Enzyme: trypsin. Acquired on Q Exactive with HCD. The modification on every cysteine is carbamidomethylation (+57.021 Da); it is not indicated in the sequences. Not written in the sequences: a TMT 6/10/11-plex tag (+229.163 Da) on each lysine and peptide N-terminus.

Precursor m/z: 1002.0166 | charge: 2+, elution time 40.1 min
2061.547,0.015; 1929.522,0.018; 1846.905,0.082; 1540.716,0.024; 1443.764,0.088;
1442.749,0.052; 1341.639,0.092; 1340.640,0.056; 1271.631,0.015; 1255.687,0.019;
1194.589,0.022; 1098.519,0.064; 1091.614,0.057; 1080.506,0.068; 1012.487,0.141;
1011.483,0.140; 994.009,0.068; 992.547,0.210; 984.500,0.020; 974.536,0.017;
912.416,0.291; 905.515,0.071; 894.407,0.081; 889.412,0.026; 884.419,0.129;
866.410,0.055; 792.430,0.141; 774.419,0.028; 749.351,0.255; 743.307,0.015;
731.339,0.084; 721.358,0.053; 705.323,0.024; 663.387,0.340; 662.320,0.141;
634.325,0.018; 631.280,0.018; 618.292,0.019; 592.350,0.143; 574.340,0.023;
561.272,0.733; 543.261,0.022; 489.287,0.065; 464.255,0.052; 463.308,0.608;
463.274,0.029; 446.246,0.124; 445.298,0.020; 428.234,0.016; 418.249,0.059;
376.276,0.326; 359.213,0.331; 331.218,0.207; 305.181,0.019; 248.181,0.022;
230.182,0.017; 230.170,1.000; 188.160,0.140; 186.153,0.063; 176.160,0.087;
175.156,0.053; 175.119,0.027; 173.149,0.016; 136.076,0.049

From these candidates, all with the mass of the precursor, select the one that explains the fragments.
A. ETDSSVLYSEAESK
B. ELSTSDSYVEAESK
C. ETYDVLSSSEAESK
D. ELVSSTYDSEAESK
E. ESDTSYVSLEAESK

E, namely ESDTSYVSLEAESK. b and y ions matched to peaks: 10 for A, 8 for B, 8 for C, 8 for D and 19 for E.

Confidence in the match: very high, 99%
Peak labels: 376.276 (y1), 463.308 (y2), 592.350 (y3), 663.387 (y4), 792.430 (y5), 905.515 (y6), 992.547 (y7), 1091.614 (y8), 1442.749 (y11), 359.213 (b1), 446.246 (b2), 561.272 (b3), 662.320 (b4), 749.351 (b5), 912.416 (b6), 1011.483 (b7), 1098.519 (b8), 1340.640 (b10), 1540.716 (b12), 445.298 (y2-H2O), 574.340 (y3-H2O), 774.419 (y5-H2O), 974.536 (y7-H2O), 428.234 (b2-H2O), 543.261 (b3-H2O), 731.339 (b5-H2O), 894.407 (b6-H2O), 1080.506 (b8-H2O), 331.218 (a1), 418.249 (a2), 634.325 (a4), 721.358 (a5), 884.419 (a6), 136.076 (Imm-Y), 230.170 (cleaved tag), 1012.487 (b7 isotope), 1341.639 (b10 isotope), 1443.764 (y11 isotope)